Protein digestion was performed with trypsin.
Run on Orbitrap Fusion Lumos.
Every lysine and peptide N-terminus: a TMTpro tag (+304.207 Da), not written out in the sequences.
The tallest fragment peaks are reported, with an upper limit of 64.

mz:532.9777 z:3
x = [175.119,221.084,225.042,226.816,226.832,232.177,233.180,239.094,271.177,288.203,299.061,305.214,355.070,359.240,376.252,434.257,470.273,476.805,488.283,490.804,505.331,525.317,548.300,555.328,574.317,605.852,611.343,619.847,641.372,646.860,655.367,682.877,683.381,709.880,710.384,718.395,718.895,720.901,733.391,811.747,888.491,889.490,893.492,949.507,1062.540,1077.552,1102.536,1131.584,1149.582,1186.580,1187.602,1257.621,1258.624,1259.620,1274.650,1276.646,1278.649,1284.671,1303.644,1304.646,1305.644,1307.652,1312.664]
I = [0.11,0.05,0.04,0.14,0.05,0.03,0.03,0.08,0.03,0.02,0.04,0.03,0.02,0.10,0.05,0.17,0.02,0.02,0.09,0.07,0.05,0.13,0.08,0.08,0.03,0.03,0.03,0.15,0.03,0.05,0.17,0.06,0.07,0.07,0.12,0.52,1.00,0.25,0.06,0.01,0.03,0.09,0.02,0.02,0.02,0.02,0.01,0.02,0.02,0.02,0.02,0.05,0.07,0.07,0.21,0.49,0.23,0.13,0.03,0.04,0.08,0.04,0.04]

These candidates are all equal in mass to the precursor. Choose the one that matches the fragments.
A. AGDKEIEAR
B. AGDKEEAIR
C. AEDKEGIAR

Select B (AGDKEEAIR). Match counts for b and y ions: 8 for A, 12 for B and 5 for C.

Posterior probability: 99%
Fragment ions:
- b7 2+, 655.367
- b6 2+, 619.847
- y6 2+, 525.317
- y1, 175.119
- y3, 359.240
- y4, 488.283
- b3, 548.300
- b5 2+, 555.328
- b4 2+, 490.804
- b1, 376.252
- y8 2+, 611.343
- y2-NH3, 271.177
- cleaved tag, 305.214
- y7-NH3 2+, 574.317
- y4-H2O, 470.273
- y2, 288.203